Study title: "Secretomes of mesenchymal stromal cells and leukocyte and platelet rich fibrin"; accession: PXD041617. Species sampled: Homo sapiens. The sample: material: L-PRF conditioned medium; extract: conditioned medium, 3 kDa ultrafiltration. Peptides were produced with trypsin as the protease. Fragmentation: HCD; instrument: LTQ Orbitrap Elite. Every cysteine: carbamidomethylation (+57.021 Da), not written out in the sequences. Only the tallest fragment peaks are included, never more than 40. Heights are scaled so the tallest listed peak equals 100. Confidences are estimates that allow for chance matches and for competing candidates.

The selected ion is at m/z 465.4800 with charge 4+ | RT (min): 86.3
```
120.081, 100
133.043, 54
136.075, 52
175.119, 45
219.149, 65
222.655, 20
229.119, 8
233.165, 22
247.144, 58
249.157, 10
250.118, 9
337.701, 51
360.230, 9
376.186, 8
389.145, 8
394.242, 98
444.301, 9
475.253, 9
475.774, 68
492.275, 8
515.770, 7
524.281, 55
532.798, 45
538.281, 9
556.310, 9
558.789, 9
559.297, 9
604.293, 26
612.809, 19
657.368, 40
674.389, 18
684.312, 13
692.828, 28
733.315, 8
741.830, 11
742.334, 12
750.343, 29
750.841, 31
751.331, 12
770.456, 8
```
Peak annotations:
mz,ion
120.081,imm F
394.242,y6^2+
475.774,y7^2+
219.149,a2
247.144,b2
524.281,y8-NH3^2+
133.043,imm C(cam)
136.075,imm Y
337.701,y5^2+
175.119,y1
532.798,y8^2+
657.368,y5-NH3
750.841,y11^2+ M+1
750.343,y11^2+
692.828,y10^2+
604.293,y9-NH3^2+
222.655,y3^2+
612.809,y9^2+
674.389,y5
684.312,y10-NH3^2+
742.334,y11-NH3^2+ M+1
741.830,y11-NH3^2+
444.301,y3
475.253,b4
360.230,b3
556.310,y4-NH3
229.119,int(LD)
770.456,y6-NH3
376.186,int(FLD)
389.145,int(LDC)
Likeliest peptide: VFLDCCNYITELRR
Assignment confidence: very high
Modifications: only the fixed ones; Chemical formula: C80H127N23O24S2; Observed mass: 1857.891 Da; Residues the ladder does not order: V1-F2, T10-E11, L12-R13